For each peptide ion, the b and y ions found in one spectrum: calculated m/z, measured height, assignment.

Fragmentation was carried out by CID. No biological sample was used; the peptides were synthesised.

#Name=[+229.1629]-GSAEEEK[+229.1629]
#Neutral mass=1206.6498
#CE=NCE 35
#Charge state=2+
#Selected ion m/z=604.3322
#1 287.192 → 18 (b1)
#2 374.224 → 32 (b2)
#3 376.276 → 96 (y1)
#4 417.724 → 12 (y5²⁺)
#5 445.261 → 25 (b3)
#6 461.240 → 2 (y6²⁺)
#7 505.318 → 93 (y2)
#8 574.303 → 100 (b4)
#9 634.361 → 78 (y3)
#10 703.346 → 87 (b5)
#11 763.404 → 36 (y4)
#12 832.389 → 80 (b6)
#13 834.441 → 42 (y5)
#14 921.473 → 28 (y6)

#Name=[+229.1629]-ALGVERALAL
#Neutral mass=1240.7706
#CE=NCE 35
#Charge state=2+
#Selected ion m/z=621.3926
#1 203.139 → 3 (y2)
#2 272.184 → 2 (y5²⁺)
#3 301.207 → 42 (b1)
#4 386.240 → 9 (y7²⁺)
#5 414.291 → 33 (b2)
#6 414.751 → 1 (y8²⁺)
#7 428.266 → 44 (b6²⁺)
#8 463.785 → 24 (b7²⁺)
#9 471.313 → 13 (b3)
#10 520.327 → 68 (b8²⁺)
#11 543.361 → 49 (y5)
#12 555.845 → 100 (b9²⁺)
#13 570.381 → 49 (b4)
#14 672.404 → 11 (y6)
#15 699.424 → 48 (b5)
#16 771.472 → 9 (y7)
#17 828.494 → 70 (y8)
#18 855.525 → 2 (b6)
#19 926.562 → 2 (b7)
#20 941.578 → 72 (y9)
#21 1039.646 → 6 (b8)
#22 1110.683 → 2 (b9)

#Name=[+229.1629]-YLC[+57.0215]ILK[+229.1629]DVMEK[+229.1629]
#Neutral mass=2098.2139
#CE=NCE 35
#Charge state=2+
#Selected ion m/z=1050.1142
#1 376.276 → 24 (y1)
#2 393.234 → 8 (b1)
#3 425.731 → 1 (y5²⁺)
#4 505.318 → 13 (y2)
#5 506.318 → 11 (b2)
#6 604.360 → 24 (y6²⁺)
#7 625.391 → 2 (b6²⁺)
#8 636.359 → 13 (y3)
#9 660.902 → 8 (y7²⁺)
#10 666.348 → 18 (b3)
#11 682.904 → 20 (b7²⁺)
#12 717.444 → 9 (y8²⁺)
#13 732.438 → 100 (b8²⁺)
#14 735.427 → 51 (y4)
#15 779.432 → 18 (b4)
#16 797.459 → 7 (y9²⁺)
#17 797.959 → 11 (b9²⁺)
#18 850.454 → 20 (y5)
#19 854.001 → 9 (y10²⁺)
#20 862.480 → 15 (b10²⁺)
#21 892.516 → 24 (b5)
#22 1207.712 → 19 (y6)
#23 1249.774 → 12 (b6)
#24 1320.796 → 20 (y7)
#25 1364.801 → 62 (b7)
#26 1433.880 → 9 (y8)
#27 1463.870 → 8 (b8)
#28 1593.911 → 11 (y9)
#29 1594.910 → 10 (b9)
#30 1706.995 → 6 (y10)
#31 1723.953 → 11 (b10)